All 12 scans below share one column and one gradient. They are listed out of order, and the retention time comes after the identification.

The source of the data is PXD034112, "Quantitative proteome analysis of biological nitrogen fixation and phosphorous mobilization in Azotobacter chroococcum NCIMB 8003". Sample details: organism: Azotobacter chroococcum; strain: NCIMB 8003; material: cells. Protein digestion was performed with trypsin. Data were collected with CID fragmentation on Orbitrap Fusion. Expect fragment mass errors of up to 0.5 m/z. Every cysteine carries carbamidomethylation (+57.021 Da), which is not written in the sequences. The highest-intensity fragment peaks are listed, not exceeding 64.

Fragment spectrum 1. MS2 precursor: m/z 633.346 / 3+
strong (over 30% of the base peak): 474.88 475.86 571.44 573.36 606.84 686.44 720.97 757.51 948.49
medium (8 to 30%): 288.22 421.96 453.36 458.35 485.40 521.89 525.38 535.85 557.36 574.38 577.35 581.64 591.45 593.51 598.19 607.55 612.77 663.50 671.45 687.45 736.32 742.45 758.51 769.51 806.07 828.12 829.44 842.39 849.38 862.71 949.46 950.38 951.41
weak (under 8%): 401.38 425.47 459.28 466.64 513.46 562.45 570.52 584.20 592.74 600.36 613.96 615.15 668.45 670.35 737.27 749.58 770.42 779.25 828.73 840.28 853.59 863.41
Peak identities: 288.22 = y2 +IR, 401.38 = y3 +L, 458.35 = y4 +G, 573.36 = y5 +D, 686.44 = y6 +L, 757.51 = y7 +A, 670.35 = b6, 769.51 = b7 +V, 535.85 = b10^2 +ADD, 571.44 = b11^2 +A, 606.84 = b12^2 +A, 663.50 = b13^2 +L, 720.97 = b14^2 +D, 749.58 = b15^2 +G, 806.07 = b16^2 +L, 862.71 = b17^2 +I, 668.45 = y6-H2O, 853.59 = b17-H2O^2, 459.28 = y4 iso1, 574.38 = y5 iso1, 687.45 = y6 iso1, 758.51 = y7 iso1, 770.42 = b7 iso1
Assignment: IERAEAVADDAALDGLIR (prob. 0.99)
tR = 58.3 min

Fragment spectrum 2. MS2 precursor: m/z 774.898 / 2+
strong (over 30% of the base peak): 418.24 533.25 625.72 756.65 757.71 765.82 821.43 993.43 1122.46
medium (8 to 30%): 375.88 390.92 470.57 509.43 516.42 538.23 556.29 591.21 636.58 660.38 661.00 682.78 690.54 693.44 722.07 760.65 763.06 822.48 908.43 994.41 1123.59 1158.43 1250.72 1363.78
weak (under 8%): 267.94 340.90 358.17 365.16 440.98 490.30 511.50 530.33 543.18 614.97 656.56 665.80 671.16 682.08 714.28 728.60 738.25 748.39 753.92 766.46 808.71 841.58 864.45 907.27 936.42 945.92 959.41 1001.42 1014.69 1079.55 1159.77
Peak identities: 390.92 = y3 +SER, 490.30 = y4 +V, 591.21 = y5 +T, 690.54 = y6 +V, 821.43 = y7 +M, 936.42 = y8 +D, 993.43 = y9 +G, 1122.46 = y10 +E, 1250.72 = y11 +K, 625.72 = y11^2, 1363.78 = y12 +I, 682.78 = y12^2, 556.29 = b5, 1158.43 = b11, 538.23 = b5-H2O, 765.82 = precursor-H2O^2, 822.48 = y7 iso1, 994.41 = y9 iso1, 1123.59 = y10 iso1
Assignment: GQIKEGDMVTVSER (prob. 0.99)
tR = 34.0 min

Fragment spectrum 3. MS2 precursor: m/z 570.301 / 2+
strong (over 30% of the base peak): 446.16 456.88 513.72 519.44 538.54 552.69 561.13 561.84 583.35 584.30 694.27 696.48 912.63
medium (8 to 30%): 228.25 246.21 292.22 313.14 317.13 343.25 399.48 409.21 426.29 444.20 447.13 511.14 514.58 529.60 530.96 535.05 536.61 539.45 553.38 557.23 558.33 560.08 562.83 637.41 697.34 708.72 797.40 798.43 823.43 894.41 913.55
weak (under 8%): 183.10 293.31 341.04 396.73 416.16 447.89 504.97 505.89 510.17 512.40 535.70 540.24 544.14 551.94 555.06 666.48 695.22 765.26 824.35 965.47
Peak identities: 246.21 = y2 +AR, 317.13 = y3 +A, 446.16 = y4 +E, 583.35 = y5 +H, 292.22 = y5^2, 696.48 = y6 +L, 797.40 = y7 +T, 399.48 = y7^2, 912.63 = y8 +D, 456.88 = y8^2, 513.72 = y9^2 +N, 228.25 = b2 +LN, 343.25 = b3 +D, 444.20 = b4 +T, 557.23 = b5 +L, 694.27 = b6 +H, 823.43 = b7 +E, 894.41 = b8 +A, 965.47 = b9 +A, 426.29 = b4-H2O, 416.16 = a4, 666.48 = a6, 561.13 = precursor-H2O^2, 447.13 = y4 iso1, 584.30 = y5 iso1, 695.22 = b6 iso1, 697.34 = y6 iso1, 824.35 = b7 iso1, 913.55 = y8 iso1
Assignment: LNDTLHEAAR (prob. 0.99)
tR = 24.2 min

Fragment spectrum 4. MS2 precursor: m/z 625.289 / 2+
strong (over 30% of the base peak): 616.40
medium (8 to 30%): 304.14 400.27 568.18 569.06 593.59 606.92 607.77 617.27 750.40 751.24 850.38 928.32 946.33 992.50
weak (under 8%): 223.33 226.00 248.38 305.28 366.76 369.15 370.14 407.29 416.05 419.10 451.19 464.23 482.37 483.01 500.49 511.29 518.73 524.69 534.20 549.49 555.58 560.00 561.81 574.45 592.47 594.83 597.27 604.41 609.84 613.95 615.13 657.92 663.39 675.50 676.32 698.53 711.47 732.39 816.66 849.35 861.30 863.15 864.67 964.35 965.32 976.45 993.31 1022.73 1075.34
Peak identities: 304.14 = y2 +ER, 419.10 = y3 +D, 534.20 = y4 +D, 750.40 = y6 +SE, 992.50 = y8 +EI, 946.33 = b8, 1075.34 = b9 +E, 732.39 = y6-H2O, 369.15 = b3-H2O, 482.37 = b4-H2O, 928.32 = b8-H2O, 616.40 = precursor-H2O^2, 751.24 = y6 iso1, 993.31 = y8 iso1
Assignment: EKEISEDDER (prob. 0.99)
tR = 18.7 min

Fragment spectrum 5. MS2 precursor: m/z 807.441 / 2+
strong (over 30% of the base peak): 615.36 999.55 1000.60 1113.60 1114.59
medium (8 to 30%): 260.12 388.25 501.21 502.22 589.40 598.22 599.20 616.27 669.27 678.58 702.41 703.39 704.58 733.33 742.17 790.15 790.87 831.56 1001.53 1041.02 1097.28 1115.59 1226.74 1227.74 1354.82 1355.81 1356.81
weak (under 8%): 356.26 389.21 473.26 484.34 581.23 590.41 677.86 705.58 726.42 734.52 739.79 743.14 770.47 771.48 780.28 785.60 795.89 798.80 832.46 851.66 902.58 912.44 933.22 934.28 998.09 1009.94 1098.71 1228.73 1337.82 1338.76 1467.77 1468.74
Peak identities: 589.40 = y5, 702.41 = y6 +I, 831.56 = y7 +E, 902.58 = y8 +A, 999.55 = y9 +P, 1113.60 = y10 +N, 1226.74 = y11 +L, 1354.82 = y12 +Q, 677.86 = y12^2, 742.17 = y13^2 +Q, 260.12 = b2 +MQ, 388.25 = b3 +Q, 501.21 = b4 +L, 615.36 = b5 +N, 912.44 = b8 +PAE, 1467.77 = b13, 356.26 = y3-NH3, 598.22 = b5-NH3, 473.26 = a4, 389.21 = b3 iso1, 590.41 = y5 iso1, 616.27 = b5 iso1, 703.39 = y6 iso1, 832.46 = y7 iso1, 1000.60 = y9 iso1, 1114.59 = y10 iso1, 1355.81 = y12 iso1, 1468.74 = b13 iso1
Assignment: MQQLNPAEISEIIK (prob. 0.99)
tR = 69.3 min

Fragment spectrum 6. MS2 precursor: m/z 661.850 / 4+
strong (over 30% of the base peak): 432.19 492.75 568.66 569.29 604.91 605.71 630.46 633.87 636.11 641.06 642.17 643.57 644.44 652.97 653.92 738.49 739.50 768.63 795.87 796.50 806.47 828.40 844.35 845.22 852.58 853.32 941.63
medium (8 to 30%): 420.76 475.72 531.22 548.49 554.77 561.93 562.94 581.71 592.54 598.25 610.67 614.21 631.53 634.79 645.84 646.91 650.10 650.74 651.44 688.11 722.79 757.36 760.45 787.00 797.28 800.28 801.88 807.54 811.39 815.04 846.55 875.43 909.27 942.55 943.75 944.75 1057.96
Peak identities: 432.19 = y3 +KER, 561.93 = y9^2, 688.11 = y11^2 +DH, 738.49 = y12^2 +T, 492.75 = y12^3, 795.87 = y13^2 +D, 852.58 = y14^2 +L, 909.27 = y15^2 +I, 768.63 = y20^3, 757.36 = b7, 828.40 = b8 +A, 941.63 = b9 +I, 636.11 = b12^2 +LDT, 811.39 = b8-NH3, 531.22 = y4 or y13^3, 942.55 = b9 iso1
Assignment: LDLSKAEAILDTDHYGLEEVKER (prob. 0.99)
tR = 64.0 min

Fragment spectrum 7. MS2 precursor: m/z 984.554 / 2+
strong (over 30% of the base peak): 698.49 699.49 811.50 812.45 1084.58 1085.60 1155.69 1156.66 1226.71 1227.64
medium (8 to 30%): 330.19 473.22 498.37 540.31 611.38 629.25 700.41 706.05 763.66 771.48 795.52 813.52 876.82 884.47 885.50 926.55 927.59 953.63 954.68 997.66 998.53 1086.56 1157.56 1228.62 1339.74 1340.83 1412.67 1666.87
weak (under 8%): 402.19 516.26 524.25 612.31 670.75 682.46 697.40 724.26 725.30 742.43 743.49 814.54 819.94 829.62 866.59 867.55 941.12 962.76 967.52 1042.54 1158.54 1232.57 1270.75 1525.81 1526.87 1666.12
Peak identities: 402.19 = y4, 473.22 = y5 +A, 698.49 = y7 +PK, 811.50 = y8 +I, 926.55 = y9 +D, 997.66 = y10 +A, 1084.58 = y11 +S, 1155.69 = y12 +A, 1226.71 = y13 +A, 1339.74 = y14 +I, 706.05 = y15^2 +A, 1525.81 = y16 +D, 763.66 = y16^2, 819.94 = y17^2 +I, 876.82 = y18^2 +L, 941.12 = y19^2 +E, 330.19 = b3 +SEL, 629.25 = b6 +IDA, 742.43 = b7 +I, 884.47 = b9 +AA, 1042.54 = b11 +SA, 1270.75 = b13 +DI, 540.31 = b5-H2O, 611.38 = b6-H2O, 724.26 = b7-H2O, 795.52 = b8-H2O, 866.59 = b9-H2O, 953.63 = b10-H2O, 699.49 = y7 iso1, 812.45 = y8 iso1, 954.68 = b10-H2O iso1, 1085.60 = y11 iso1, 1156.66 = y12 iso1, 1340.83 = y14 iso1, 1526.87 = y16 iso1
Assignment: SELIDAIAASADIPKAVAGR (prob. 0.99)
tR = 71.7 min

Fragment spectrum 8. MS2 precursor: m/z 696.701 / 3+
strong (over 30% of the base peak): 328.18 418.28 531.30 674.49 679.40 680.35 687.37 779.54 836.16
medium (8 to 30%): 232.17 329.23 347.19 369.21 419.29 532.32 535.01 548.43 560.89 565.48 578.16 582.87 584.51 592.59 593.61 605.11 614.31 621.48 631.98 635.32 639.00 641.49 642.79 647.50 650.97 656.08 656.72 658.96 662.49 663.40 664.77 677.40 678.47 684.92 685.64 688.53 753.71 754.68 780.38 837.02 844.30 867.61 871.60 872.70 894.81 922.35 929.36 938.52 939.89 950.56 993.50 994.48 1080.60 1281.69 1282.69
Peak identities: 232.17 = y2 +GR, 347.19 = y3 +D, 418.28 = y4 +A, 531.30 = y5 +L, 922.35 = y8 +DLY, 993.50 = y9 +A, 753.71 = y14^2, 938.52 = y18^2, 328.18 = b3 +VID, 548.43 = b11^2, 1281.69 = b13 +AD, 641.49 = b13^2, 779.54 = b15^2 +LY, 836.16 = b16^2 +L, 871.60 = b17^2 +A, 419.29 = y4 iso1, 532.32 = y5 iso1
Assignment: VIDPASGLDQVADLYLADGR (prob. 0.99)
tR = 74.8 min

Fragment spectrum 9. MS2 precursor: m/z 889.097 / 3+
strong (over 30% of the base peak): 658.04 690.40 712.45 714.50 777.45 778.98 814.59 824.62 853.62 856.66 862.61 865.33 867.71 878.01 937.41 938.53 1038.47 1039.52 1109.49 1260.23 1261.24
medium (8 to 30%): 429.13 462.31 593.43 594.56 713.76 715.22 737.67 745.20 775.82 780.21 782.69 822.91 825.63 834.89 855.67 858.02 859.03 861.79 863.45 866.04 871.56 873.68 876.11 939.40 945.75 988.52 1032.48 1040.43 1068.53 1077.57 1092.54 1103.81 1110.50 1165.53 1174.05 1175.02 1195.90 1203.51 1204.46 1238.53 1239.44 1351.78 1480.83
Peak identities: 690.40 = y6, 777.45 = y7 +S, 937.41 = y8 +C, 1038.47 = y9 +T, 1109.49 = y10 +A, 1238.53 = y11 +E, 1351.78 = y12 +I, 1480.83 = y13 +E, 1195.90 = y21^2, 712.45 = b6, 593.43 = b10^2, 658.04 = b11^2 +E, 714.50 = b12^2 +I, 778.98 = b13^2 +E, 814.59 = b14^2 +A, 865.33 = b15^2 +T, 988.52 = b17^2 +CS, 1203.51 = b21^2, 1092.54 = y10-NH3, 462.31 = b4 or b8^2, 1068.53 = b18^2 or b9-H2O, 938.53 = y8 iso1, 1110.50 = y10 iso1
Assignment: M(+15.99)KADIHPNYVEIEATCSCGNVIK (prob. 0.99)
tR = 46.3 min

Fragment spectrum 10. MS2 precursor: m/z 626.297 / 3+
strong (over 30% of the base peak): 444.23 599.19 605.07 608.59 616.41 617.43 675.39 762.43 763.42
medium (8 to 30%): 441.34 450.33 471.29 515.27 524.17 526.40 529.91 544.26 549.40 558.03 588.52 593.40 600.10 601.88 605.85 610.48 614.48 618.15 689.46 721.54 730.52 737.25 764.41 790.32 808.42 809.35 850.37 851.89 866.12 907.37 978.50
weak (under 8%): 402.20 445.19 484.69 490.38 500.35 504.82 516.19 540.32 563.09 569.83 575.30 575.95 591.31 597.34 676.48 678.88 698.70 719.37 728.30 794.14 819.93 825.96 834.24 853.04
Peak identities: 471.29 = y5, 675.39 = y7 +GF, 762.43 = y8 +S, 450.33 = y9^2 +H, 575.30 = y11^2 +YS, 730.52 = y13^2 +M(+15.99)Y, 851.89 = y15^2 +DK, 728.30 = b6, 978.50 = b8 +YS, 601.88 = b10^2 +HS, 809.35 = b15^2, 866.12 = b16^2 +I, 549.40 = b9-H2O^2, 676.48 = y7 iso1, 763.42 = y8 iso1
Assignment: SSDKM(+15.99)YYSHSGFPGGIK (prob. 0.99)
tR = 34.7 min

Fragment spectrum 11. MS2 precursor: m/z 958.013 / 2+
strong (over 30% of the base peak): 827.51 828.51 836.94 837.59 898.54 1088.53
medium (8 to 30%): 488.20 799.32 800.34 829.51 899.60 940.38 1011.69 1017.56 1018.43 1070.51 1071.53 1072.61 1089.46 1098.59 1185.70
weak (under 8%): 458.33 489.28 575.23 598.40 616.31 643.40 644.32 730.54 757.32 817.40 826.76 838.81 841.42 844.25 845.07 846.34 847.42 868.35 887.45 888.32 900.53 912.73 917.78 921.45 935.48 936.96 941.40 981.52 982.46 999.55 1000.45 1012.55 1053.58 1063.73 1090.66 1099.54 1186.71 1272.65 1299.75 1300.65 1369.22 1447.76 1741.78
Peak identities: 458.33 = y4, 643.40 = y6 +GQ, 730.54 = y7 +S, 827.51 = y8 +P, 898.54 = y9 +A, 1011.69 = y10 +L, 1098.59 = y11 +S, 1185.70 = y12 +S, 1299.75 = y13 +N, 836.94 = y16^2 +PEF, 616.31 = b5, 817.40 = b7 +NS, 1017.56 = b9 +SL, 1088.53 = b10 +A, 1272.65 = b12 +PS, 598.40 = b5-H2O, 799.32 = b7-H2O, 887.45 = b8-NH3, 999.55 = b9-H2O, 1000.45 = b9-NH3, 1070.51 = b10-H2O, 1071.53 = b10-NH3, 888.32 = b8-NH3 iso1, 899.60 = y9 iso1, 1012.55 = y10 iso1, 1018.43 = b9 iso1, 1089.46 = b10 iso1, 1099.54 = y11 iso1, 1186.71 = y12 iso1, 1300.65 = y13 iso1
Assignment: ELPEFNSSLAPSGQAVIR (prob. 0.99)
tR = 64.3 min

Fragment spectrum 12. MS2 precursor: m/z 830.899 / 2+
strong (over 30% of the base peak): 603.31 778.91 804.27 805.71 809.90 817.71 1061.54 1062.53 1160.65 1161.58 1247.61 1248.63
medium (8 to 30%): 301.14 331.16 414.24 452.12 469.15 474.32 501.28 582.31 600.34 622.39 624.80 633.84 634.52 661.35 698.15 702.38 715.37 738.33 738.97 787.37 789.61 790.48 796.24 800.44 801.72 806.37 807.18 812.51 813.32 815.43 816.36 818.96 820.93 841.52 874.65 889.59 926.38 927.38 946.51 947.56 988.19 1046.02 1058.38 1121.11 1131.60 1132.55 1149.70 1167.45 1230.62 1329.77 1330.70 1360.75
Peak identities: 474.32 = y4, 603.31 = y5 +E, 702.38 = y6 +V, 817.71 = y7 +D, 946.51 = y8 +E, 1061.54 = y9 +D, 1160.65 = y10 +V, 1247.61 = y11 +S, 1360.75 = y12 +L, 301.14 = b3 +NAD, 414.24 = b4 +L, 501.28 = b5 +S, 600.34 = b6 +V, 715.37 = b7 +D, 1058.38 = b10 +EDV, 800.44 = y7-NH3, 1230.62 = y11-NH3, 582.31 = b6-H2O, 947.56 = y8 iso1, 1062.53 = y9 iso1, 1161.58 = y10 iso1, 1248.63 = y11 iso1
Assignment: NADLSVDEDVEDLAR (prob. 0.99)
tR = 61.9 min